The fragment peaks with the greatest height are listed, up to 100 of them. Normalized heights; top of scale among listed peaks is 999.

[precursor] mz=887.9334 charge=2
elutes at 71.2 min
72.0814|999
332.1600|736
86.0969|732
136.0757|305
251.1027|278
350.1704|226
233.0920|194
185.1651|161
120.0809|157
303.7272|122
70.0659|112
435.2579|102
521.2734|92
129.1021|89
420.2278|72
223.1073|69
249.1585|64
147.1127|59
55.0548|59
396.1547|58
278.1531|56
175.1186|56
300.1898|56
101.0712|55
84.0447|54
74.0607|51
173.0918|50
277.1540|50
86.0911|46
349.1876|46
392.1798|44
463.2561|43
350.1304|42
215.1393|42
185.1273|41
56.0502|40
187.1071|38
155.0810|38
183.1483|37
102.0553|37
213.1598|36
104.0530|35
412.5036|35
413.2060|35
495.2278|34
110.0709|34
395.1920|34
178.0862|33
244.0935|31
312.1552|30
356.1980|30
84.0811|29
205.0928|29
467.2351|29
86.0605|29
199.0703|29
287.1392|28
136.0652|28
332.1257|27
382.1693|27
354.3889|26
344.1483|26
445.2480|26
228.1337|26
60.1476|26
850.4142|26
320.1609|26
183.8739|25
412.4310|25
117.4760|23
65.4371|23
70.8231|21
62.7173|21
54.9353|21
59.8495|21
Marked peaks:
72.0814 imm V
74.0607 imm T
84.0811 imm K-NH3
86.0969 imm L/I
104.0530 imm M
129.1021 y(1)-H2O
136.0757 imm Y
147.1127 y(1)
155.0810 TA-H2O internal
173.0918 TA internal
185.1273 AI internal
185.1651 VI-CO internal
187.1071 SV internal
213.1598 VI internal
223.1073 a(2)
233.0920 b(2)-H2O
249.1585 IY-CO internal
251.1027 b(2)
277.1540 IY internal
278.1531 y(2)
300.1898 SVI internal
332.1600 b(3)-H2O
349.1876 y(3)
350.1704 b(3)
392.1798 IYD internal
420.2278 y(4)
435.2579 a(4)
445.2480 b(4)-H2O
463.2561 b(4)
521.2734 y(5)
Peptide candidates:
  YSVIYDAIDDVTAAMK - firm, 99%
Modifications: none; Mass error: +1.5 ppm; Intensity explained: 73%; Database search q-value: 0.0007; Protein: Translation initiation factor IF-2 (infB, A0ABM9MM95); Measured neutral mass: 1773.852 Da; Residues whose order the peaks leave open: Y1-S2, Y5-V11

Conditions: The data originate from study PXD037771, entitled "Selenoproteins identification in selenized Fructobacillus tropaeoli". The sample analysed here came from Fructobacillus tropaeoli. Sample details: strain: CRL 2034; material: cell-free extract; medium: MRSf; time: 24 h growth; extract: size-exclusion chromatography selenium peak fraction, trypsin digest. Enzymatic digestion was performed using trypsin. These are HCD spectra acquired on Q Exactive HF.